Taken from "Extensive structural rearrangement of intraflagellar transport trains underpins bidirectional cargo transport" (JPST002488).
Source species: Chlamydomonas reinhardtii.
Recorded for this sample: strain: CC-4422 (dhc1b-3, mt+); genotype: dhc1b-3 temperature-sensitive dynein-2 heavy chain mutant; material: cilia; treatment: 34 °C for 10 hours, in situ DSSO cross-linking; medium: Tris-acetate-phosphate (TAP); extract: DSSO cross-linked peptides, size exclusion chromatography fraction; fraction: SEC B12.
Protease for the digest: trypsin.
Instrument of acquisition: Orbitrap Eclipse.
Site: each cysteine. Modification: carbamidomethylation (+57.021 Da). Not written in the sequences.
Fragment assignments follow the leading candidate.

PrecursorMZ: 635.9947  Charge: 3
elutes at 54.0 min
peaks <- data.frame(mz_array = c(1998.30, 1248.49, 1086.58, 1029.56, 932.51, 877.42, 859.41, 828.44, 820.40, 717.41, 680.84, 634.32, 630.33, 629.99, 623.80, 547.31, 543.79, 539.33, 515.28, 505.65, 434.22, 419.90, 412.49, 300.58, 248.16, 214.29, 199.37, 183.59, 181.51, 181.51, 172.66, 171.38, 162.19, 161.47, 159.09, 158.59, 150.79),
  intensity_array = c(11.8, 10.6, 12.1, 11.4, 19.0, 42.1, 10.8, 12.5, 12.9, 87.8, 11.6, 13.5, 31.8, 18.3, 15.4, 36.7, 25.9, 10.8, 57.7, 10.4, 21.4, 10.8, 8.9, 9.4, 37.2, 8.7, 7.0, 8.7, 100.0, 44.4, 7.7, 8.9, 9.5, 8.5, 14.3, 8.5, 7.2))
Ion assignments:
y2	248.16
y4	434.22
y5	547.31
y7	717.41
y9	932.51
y10	1029.56
y10++	515.28
y11	1086.58
y11++	543.79
b5	634.32
b6	820.40
b7	877.42
b11++	623.80
y8-NH3	828.44
b7-H2O	859.41
precursor-H2O+++	629.99
precursor-NH3+++	630.33
immonium W	159.09
Top candidate: KINDYWGPSQGLLADTK
Est. probability: 99%
Modifications: none
Calculated mass: 1904.9632 Da
Mass error: -0.5 ppm
Cleavages seen: 9 of 16
Protein: Dynein axonemal heavy chain 7 (CHLRE_05g244250v5, A0A2K3DSC5)
Protein positions: 3009-3025
Species: Chlamydomonas reinhardtii
Precursor neutral mass: 1904.962 Da